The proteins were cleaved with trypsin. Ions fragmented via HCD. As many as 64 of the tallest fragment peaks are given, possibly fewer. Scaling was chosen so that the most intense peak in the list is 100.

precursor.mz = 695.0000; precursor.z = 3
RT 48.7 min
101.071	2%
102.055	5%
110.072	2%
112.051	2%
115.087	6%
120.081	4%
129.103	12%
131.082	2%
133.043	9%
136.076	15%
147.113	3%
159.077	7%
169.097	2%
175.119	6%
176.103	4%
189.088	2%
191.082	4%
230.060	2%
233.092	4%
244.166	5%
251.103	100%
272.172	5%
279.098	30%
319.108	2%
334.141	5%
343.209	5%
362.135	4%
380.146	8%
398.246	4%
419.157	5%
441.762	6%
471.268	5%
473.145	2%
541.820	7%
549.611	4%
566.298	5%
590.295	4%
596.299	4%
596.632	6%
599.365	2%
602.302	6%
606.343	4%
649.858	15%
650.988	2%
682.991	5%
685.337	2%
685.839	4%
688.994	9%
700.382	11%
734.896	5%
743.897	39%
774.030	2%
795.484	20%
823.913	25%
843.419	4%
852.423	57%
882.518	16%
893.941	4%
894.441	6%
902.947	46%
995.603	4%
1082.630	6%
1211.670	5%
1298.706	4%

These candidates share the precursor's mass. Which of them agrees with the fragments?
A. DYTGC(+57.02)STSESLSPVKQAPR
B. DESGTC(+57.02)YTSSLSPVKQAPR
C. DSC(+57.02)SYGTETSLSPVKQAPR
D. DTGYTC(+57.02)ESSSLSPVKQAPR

Option A, DYTGC(+57.02)STSESLSPVKQAPR.

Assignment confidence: almost certain
Ion assignments: 251.103 a2; 852.423 y16++; 902.947 y17++; 743.897 y14++; 279.098 b2; 823.913 y15++; 795.484 y7; 882.518 y8; 136.076 immonium Y; 649.858 y12++; 700.382 y13++; 688.994 precursor-H2O+++; 133.043 immonium C(cam); 380.146 b3; 159.077 internal TG; 541.820 y10++; 1082.630 y10; 441.762 y8++; 894.441 y17-NH3++; 602.302 y17+++; 175.119 y1; 272.172 y2; 1211.670 y11; 734.896 y14-H2O++; 343.209 y3; 471.268 y4; 102.055 immonium E; 419.157 b4-H2O; 398.246 y7++; 893.941 y17-H2O++; 995.603 y9; 362.135 b3-H2O; 1298.706 y12; 843.419 y16-H2O++; 606.343 y11++; 131.082 internal TG-CO; 169.097 internal AP; 599.365 y5; 101.071 immonium Q; 319.108 internal TGC(+57.02); 189.088 internal ST